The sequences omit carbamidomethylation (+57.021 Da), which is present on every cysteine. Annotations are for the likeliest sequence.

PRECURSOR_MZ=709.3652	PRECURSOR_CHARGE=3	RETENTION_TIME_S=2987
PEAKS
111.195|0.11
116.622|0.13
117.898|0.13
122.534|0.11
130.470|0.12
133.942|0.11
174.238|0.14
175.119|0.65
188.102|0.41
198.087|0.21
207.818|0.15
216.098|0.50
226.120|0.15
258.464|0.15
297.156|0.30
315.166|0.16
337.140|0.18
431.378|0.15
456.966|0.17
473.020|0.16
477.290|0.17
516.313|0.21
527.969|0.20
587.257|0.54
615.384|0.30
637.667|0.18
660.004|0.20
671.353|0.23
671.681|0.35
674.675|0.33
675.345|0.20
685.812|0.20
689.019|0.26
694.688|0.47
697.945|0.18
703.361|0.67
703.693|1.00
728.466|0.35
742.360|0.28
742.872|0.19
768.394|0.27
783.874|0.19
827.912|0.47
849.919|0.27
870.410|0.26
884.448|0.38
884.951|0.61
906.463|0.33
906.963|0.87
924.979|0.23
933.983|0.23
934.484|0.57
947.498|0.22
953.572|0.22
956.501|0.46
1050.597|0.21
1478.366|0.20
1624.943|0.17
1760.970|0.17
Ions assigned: y1 = 175.119, a2 = 188.102, b2-18 = 198.087, b2 = 216.098, b3-18 = 297.156, b3 = 315.166, y8^2+ = 477.290, y4 = 516.313, y5 = 615.384, y16^3+ = 637.667, y17^3+ = 671.353, y17^3+ isotope = 671.681, precursor-18^3+ = 703.361, precursor-17^3+ = 703.693, y6 = 728.466, y13^2+ = 768.394, y14^2+ = 849.919, y15^2+ = 906.463, y8 = 953.572, y9-17 = 1050.597
What it could be: {"NTVLYSETINPQIVEVLR, carrying a calcium ion in place of two protons (+37.947 Da) at an undetermined site": "high, 90%"}
Protein: Probable glycine dehydrogenase (decarboxylating) subunit 1 (gcvPA, A0A2D3N8A3)
Species: Prevotella intermedia

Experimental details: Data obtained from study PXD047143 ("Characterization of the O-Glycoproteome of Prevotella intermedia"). The sample under study is from Prevotella intermedia ATCC 25611 = DSM 20706. Enzyme: trypsin. Spectrometer: Orbitrap Fusion Lumos.